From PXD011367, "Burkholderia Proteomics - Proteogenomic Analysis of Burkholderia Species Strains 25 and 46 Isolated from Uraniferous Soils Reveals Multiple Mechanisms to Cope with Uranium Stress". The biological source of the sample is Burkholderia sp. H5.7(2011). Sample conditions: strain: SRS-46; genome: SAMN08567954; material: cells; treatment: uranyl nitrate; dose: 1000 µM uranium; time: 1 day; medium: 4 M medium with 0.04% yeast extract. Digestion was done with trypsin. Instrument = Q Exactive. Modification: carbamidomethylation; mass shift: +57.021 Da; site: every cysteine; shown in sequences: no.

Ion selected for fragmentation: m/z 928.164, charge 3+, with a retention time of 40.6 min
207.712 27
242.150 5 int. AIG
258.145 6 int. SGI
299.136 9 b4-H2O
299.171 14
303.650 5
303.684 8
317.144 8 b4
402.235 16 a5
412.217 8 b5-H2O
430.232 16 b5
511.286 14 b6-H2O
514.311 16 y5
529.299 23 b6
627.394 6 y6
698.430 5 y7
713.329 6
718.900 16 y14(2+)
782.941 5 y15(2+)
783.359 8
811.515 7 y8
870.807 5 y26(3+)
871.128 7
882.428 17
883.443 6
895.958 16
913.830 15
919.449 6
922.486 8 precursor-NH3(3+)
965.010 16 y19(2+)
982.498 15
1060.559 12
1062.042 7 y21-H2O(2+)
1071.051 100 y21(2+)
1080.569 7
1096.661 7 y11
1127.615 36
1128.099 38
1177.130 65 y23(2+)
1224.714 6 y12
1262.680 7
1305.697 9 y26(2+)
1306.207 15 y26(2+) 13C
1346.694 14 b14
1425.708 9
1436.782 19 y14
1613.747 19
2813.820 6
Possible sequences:
#1 TASGIVIPDAAAEKPDQGEVLAIGPGKR + a sodium ion in place of a proton (+21.982 Da) (site open) 90%
Neutral mass: 2781.470 Da